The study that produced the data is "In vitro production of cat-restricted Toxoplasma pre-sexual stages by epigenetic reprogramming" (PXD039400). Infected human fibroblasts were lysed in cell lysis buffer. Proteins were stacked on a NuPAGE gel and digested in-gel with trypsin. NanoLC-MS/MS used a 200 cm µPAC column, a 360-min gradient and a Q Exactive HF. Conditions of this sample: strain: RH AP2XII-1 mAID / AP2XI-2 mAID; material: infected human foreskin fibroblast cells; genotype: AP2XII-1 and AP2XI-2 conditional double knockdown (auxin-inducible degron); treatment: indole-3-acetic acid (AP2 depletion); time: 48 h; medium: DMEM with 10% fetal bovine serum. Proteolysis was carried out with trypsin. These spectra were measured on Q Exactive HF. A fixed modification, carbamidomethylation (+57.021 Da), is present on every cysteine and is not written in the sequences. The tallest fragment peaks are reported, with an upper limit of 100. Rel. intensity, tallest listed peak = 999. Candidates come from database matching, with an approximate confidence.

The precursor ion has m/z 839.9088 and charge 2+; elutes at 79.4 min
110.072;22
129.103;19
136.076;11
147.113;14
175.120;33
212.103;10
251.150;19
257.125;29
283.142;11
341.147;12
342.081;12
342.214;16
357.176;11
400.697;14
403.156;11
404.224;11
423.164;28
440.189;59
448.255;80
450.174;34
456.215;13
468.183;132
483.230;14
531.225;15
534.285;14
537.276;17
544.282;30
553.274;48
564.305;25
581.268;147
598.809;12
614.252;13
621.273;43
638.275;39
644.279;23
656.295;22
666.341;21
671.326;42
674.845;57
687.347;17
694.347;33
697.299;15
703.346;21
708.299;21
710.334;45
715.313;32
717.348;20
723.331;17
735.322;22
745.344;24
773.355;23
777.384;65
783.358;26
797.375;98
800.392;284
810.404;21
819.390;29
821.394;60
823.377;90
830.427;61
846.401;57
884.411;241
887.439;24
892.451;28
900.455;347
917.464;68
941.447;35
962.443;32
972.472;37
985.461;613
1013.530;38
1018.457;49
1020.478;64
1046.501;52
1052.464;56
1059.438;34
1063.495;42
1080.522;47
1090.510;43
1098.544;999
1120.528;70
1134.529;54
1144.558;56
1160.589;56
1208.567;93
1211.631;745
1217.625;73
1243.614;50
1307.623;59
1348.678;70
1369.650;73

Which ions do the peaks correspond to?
{"H immonium": 110.072, "y1": 175.120, "int(HL)": 251.150, "a4": 440.189, "y4": 448.255, "b4-H2O": 450.174, "b4": 468.183, "a5": 553.274, "b5": 581.268, "y12-NH3²⁺": 666.341, "y12²⁺": 674.845, "b6": 694.347, "y6": 710.334, "b7-H2O": 777.384, "y7": 797.375, "y8": 884.411, "y9": 985.461, "y10-H2O": 1080.522, "y10": 1098.544, "y11": 1211.631, "y12": 1348.678}

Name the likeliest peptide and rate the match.
#1 DNTHLLTSSFDTTAR	99%

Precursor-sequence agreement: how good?
m/z (calc) = 839.9052; error = +4.3 ppm.